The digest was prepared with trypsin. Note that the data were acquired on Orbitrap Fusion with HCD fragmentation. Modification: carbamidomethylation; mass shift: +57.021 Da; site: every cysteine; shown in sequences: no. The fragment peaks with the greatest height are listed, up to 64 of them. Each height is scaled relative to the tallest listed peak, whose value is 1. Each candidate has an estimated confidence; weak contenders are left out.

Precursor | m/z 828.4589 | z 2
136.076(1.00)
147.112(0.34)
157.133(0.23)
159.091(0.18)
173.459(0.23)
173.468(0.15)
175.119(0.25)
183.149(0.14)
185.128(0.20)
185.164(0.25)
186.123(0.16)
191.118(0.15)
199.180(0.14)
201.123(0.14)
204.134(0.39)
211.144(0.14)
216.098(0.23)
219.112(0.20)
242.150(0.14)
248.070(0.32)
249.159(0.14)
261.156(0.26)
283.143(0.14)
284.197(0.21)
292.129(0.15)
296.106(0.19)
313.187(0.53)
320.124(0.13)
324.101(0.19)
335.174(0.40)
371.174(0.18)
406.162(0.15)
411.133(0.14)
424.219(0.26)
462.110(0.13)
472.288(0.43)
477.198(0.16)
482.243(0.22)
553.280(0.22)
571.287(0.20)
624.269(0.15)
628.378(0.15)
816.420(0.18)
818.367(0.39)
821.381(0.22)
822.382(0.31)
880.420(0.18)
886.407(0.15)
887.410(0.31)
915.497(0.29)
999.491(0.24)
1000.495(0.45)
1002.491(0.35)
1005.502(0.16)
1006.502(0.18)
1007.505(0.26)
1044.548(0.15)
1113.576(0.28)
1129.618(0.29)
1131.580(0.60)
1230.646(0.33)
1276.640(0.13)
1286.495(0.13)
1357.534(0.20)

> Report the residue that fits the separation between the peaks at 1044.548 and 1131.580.
Observed difference: 87.032. Matching residue: serine (S). Residue mass: 87.032.

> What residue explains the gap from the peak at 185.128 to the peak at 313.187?
A difference of 128.059 is observed; it matches glutamine (Q), residue mass 128.059.

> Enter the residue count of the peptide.
It has 15 residues.

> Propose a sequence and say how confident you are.
IAQIVSEWTGVPVTR
P(correct): 99%
Next best: none in contention

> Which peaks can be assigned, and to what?
y1 (175.119); y4 (472.288); y6 (628.378); y8 (915.497); y9 (1044.548); y10 (1131.580); y11 (1230.646); b2 (185.128); b3 (313.187); y10-H2O (1113.576); a2 (157.133); imm(W) (159.091)

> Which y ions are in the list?
y1, y4, y6, y8, y9, y10 and y11.

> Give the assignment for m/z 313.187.
The identity of the m/z 313.187 peak is b3: the first 3 residues (IAQ), charge 1+.

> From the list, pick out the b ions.
b2 and b3.